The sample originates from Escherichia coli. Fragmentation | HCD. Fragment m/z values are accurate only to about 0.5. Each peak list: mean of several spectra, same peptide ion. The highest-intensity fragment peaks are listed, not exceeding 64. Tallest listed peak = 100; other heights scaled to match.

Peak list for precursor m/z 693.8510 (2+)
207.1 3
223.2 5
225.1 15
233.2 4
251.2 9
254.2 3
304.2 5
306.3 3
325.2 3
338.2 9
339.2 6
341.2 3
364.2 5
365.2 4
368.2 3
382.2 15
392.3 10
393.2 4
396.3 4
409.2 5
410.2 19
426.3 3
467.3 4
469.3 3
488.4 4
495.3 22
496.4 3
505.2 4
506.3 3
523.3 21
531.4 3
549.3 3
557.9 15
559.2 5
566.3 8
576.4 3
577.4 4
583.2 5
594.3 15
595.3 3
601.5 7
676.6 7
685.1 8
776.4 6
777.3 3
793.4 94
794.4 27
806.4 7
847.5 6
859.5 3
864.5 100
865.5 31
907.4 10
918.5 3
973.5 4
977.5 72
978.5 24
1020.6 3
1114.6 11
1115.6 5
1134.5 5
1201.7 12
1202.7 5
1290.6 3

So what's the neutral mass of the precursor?
(m/z − 1.00728) × 2 = 1385.687 Da.

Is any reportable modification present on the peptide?
No.

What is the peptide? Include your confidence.
GQSHLAPINYMR
Probability: 99%

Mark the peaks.
306.3 is y2, 382.2 is a4, 392.3 is b4-18, 410.2 is b4, 469.3 is y3, 495.3 is a5, 505.2 is b5-18, 523.3 is b5, 557.9 is y9(2+), 566.3 is a6 or y4-17, 576.4 is b6-18, 577.4 is b6-17, 583.2 is y4, 594.3 is b6, 595.3 is b6+i, 601.5 is y10(2+), 685.1 is precursor-18(2+), 793.4 is y6, 794.4 is y6+i, 847.5 is y7-17, 864.5 is y7, 865.5 is y7+i, 918.5 is b9, 977.5 is y8, 978.5 is y8+i, 1114.6 is y9, 1115.6 is y9+i, 1201.7 is y10, 1202.7 is y10+i